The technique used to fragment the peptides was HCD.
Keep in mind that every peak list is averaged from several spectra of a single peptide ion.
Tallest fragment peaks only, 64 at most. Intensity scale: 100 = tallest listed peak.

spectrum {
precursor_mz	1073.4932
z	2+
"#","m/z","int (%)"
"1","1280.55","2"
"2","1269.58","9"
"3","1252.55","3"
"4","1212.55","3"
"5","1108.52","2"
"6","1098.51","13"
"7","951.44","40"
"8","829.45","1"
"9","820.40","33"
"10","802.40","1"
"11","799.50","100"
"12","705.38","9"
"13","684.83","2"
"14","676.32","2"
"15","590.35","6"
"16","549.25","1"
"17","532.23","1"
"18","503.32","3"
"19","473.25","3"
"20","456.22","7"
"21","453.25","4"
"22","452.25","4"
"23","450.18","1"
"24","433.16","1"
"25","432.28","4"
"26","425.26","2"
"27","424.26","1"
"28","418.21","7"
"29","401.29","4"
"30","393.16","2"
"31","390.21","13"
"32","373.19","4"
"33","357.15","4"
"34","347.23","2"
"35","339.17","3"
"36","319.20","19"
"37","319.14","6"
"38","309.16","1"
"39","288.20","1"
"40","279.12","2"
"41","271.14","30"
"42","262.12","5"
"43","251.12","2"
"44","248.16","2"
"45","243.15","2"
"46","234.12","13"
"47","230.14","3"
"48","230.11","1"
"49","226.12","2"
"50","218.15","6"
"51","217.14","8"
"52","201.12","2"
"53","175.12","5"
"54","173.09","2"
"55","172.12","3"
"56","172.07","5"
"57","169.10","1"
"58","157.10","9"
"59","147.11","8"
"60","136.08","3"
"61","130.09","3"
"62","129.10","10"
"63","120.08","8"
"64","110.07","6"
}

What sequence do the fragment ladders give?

A neutral mass of 2144.972 Da follows from the precursor at m/z 1073.4932 with charge 2+.

y series read C-terminus first; origin at water plus a proton (19.018):
y1 147.11: +128.09 = K
y2 218.15: +71.04 = A
y3 319.20: +101.05 = T
y4 432.28: +113.08 = L/I
y5 503.32: +71.04 = A
y6 590.35: +87.03 = S
y7 705.38: +115.03 = D
y8 820.40: +115.02 = D
y9 951.44: +131.04 = M
y10 1098.51: +147.07 = F
y11 1212.55: +114.04 = N
y12 1269.58: +57.03 = G
Difference between MH+ and the last y ion: 876.40 = an unread stretch

Together the steps give [876.40 Da]GNFMDDSALTAK, with each open stretch written as its mass. L = Leu or Ile.

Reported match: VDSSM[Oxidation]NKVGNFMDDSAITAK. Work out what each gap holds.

Gap 876.40 -> VDSSM[Oxidation]NKV (876.401)
The peptide's calculated mass is 2144.972 Da.

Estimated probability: 99%
Ion assignments: 951.44: y9, 820.40: y8, 271.14: int. VGN, 319.20: y3, 1098.51: y10, 129.10: y1-H2O, 1269.58: y12, 705.38: y7, 120.08: imm F, 147.11: y1, 418.21: int. VGNF, 218.15: y2, 590.35: y6, 319.14: int. GNF, 432.28: y4, 130.09: y1-NH3, 503.32: y5, 1212.55: y11, 1252.55: y12-NH3, 201.12: y2-NH3, 393.16: int. NFM, 684.83: y13++, 676.32: y13-NH3++, 450.18: int. GNFM, 802.40: y8-H2O